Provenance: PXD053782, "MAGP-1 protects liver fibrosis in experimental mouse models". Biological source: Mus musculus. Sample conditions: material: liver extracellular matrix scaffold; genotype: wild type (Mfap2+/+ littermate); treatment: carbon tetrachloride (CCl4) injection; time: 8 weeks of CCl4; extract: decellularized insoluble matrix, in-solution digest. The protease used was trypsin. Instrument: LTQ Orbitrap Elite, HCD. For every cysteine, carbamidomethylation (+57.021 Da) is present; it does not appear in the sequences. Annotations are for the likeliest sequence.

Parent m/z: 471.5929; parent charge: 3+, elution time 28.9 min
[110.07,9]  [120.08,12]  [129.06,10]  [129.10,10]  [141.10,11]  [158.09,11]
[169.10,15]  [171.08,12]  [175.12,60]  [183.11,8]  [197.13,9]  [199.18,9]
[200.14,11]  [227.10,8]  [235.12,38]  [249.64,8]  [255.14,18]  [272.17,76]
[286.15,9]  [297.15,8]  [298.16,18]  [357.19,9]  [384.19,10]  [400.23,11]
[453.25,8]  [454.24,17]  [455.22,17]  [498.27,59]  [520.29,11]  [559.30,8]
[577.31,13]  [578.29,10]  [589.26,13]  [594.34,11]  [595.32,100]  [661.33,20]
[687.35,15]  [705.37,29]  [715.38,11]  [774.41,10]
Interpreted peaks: 175.12 [y1 +R], 272.17 [y2 +P], 498.27 [y4 +PE], 249.64 [y4(2+)], 595.32 [y5 +P], 298.16 [y5(2+)], 235.12 [b2 +PH], 520.29 [b5 +TLA], 577.31 [b6 +G], 705.37 [b7 +Q], 158.09 [y1-17], 255.14 [y2-17], 384.19 [y3-17], 578.29 [y5-17], 559.30 [b6-18], 687.35 [b7-18], 129.06 [int(AG)], 227.10 [int(PE)], 110.07 [imm. H]
First choice: PHTLAGQLPPEPR
Posterior probability: 99%
Modifications: none
Elemental formula: C63H101N19O18
Calculated mass: 1411.7572 Da
Error: -0.2 ppm
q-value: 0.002
Measured neutral mass: 1411.757 Da
Residues the ladder does not order: P1-H2, T3-A5, P10-E11